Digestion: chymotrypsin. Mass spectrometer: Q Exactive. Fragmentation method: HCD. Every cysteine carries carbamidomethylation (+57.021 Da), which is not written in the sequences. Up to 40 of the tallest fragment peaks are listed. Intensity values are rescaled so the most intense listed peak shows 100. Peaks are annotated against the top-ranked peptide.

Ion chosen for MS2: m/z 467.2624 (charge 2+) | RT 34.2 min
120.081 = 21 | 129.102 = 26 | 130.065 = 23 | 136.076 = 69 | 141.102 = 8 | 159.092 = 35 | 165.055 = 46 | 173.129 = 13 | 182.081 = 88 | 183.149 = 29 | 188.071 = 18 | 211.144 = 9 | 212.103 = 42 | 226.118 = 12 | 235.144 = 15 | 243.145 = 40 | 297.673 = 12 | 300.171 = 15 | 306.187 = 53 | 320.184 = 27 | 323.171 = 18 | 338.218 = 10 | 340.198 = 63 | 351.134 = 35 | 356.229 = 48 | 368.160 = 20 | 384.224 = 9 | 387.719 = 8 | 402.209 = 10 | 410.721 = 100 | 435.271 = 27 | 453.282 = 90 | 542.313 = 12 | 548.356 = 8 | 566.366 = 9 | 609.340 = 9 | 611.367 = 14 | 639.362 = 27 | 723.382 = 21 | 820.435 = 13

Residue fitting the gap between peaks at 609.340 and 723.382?
The spacing of 114.042 matches asparagine (N), whose residue mass is 114.043.

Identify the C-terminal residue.
Tyrosine, symbol Y.

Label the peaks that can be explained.
182.081 y1 +Y; 368.160 y2 +W; 609.340 y4 +KI; 723.382 y5 +N; 820.435 y6 +P; 410.721 y6^2; 211.144 b2 +LP; 453.282 b4 +NK; 566.366 b5 +I; 402.209 y6-NH3^2; 435.271 b4-H2O; 548.356 b5-H2O; 183.149 a2; 212.103 int(PN); 243.145 int(NK); 300.171 int(IW); 340.198 int(PNK); 356.229 int(NKI); 639.362 int(PNKIW); 136.076 Y immonium; 159.092 W immonium

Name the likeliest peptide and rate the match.
1. LPNKIWY: 99%

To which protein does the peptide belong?
VWFD domain-containing protein (A0A1I8H5S9), residues 2018 to 2024; number of other genes with the same peptide: 3.

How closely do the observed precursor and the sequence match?
Computed m/z 467.2633, giving -1.9 ppm error.